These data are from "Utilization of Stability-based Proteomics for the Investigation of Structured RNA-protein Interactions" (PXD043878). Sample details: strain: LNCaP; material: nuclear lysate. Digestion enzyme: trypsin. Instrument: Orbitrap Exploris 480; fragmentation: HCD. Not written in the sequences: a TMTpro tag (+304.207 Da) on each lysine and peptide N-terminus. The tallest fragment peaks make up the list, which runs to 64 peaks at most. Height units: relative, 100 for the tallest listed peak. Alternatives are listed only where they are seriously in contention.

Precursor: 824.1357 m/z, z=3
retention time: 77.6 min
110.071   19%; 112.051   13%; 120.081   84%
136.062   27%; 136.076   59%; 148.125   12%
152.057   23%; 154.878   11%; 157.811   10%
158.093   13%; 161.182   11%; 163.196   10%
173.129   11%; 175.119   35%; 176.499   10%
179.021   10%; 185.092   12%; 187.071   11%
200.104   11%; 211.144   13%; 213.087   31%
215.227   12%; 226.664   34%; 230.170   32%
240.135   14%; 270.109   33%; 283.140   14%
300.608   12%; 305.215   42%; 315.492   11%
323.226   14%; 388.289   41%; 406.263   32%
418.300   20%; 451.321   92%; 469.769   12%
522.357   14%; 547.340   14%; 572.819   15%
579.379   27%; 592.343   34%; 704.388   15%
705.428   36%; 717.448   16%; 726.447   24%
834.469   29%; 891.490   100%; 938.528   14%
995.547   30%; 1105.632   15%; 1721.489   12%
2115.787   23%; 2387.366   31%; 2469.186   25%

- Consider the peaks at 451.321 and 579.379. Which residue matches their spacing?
  Gap: 128.058 | Match: glutamine (Q) | Residue mass: 128.059

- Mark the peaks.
  451.32 y1 +K; 579.38 y2 +Q; 726.45 y3 +F; 938.53 y5 +PD; 469.77 y5^2+; 995.55 y6 +G; 406.26 b1 +T; 592.34 b2 +W; 705.43 b3 +I; 834.47 b4 +E; 891.49 b5 +G; 1105.63 b7 +LT; 270.11 internal GPD; 120.08 F immonium; 305.22 cleaved tag

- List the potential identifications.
  TWIEGLTGLSIGPDFQK
Posterior probability: 0.99
Other contenders: n/a

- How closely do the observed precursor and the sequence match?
  The calculated m/z is 824.1328, so the error is +3.6 ppm.

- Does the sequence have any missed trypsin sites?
  Count: 0.

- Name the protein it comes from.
  Calponin-2 (CNN2, Q99439), residues 36 to 52.